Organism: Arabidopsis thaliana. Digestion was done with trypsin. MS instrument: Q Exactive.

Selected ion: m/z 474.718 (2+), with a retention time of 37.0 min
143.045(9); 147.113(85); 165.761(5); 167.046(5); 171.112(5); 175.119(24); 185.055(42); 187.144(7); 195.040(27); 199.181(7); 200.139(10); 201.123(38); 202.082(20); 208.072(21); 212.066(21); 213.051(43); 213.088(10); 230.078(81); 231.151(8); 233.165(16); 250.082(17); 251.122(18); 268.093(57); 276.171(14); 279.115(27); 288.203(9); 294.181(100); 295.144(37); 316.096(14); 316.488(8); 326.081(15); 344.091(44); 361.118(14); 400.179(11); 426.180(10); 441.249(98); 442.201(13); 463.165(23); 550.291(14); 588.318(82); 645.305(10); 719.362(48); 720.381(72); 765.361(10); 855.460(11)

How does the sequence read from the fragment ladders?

Precursor m/z 474.718 at 2+ works out to 947.421 Da neutral mass.

y series, C-terminal residue first, counted from water plus a proton (19.018):
y1 147.113: +128.095 = K
y2 294.181: +147.068 = F
y3 441.249: +147.068 = F
y4 588.318: +147.069 = F
y5 719.362: +131.044 = M
How far from the last y ion to MH+? 229.07 = a gap that may be D + N (this step gives no order)

We read the b series from the N-terminus, starting from a proton (1.007):
b2 230.078: +229.071 = a gap that may be D + N (this step gives no order)
b3 361.118: +131.040 = M

Sequence with mass gaps: [gap 229.071]MFFFK.

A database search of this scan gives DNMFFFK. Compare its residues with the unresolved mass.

229.071: DN, 229.070 by calculation
Peptide mass: 947.421 Da (calculated).

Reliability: confident, 99%
Interpreted peaks: y1 = 147.11, a2 = 202.08, b2-H2O = 212.07, b2-NH3 = 213.05, b2 = 230.08, MF-CO internal = 251.12, y2-H2O = 276.17, MF internal = 279.12, y2 = 294.18, FF internal = 295.14, b3-NH3 = 344.09, b3 = 361.12, y3 = 441.25, y4 = 588.32, y5 = 719.36